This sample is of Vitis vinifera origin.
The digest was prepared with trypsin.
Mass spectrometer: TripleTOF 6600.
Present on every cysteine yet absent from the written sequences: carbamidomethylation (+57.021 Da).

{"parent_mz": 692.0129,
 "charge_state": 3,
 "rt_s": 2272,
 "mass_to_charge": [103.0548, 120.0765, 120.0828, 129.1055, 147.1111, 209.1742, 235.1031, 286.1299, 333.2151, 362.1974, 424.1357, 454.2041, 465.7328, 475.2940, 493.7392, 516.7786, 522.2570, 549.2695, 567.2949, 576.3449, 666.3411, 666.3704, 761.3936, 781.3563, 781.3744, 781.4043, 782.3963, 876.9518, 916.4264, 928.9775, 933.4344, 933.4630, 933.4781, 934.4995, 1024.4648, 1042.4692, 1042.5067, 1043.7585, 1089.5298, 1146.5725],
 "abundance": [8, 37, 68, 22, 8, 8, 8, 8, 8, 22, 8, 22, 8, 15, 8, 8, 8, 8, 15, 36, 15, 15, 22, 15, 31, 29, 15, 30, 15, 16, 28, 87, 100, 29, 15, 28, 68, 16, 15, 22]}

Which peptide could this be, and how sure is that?
AHSASLVDFGGVGDGQTLNTK
Probability: 0.99
Alternative assignments: none

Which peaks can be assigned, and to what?
m/z 147.11: y1
m/z 362.20: y3
m/z 475.29: y4
m/z 576.34: y5
m/z 761.39: y7
m/z 933.46: y9
m/z 516.78: y10++
m/z 1089.53: y11
m/z 1146.57: y12
m/z 454.20: b5
m/z 567.29: b6
m/z 666.37: b7
m/z 781.37: b8
m/z 1042.51: b11
m/z 129.11: y1-H2O
m/z 916.43: y9-NH3
m/z 549.27: b6-H2O
m/z 1024.46: b11-H2O
m/z 120.08: immonium F

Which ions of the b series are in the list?
b5, b6, b7, b8 and b11.

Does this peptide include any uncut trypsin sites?
No site was missed.

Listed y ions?
y1, y3, y4, y5, y7, y9, y10, y11 and y12.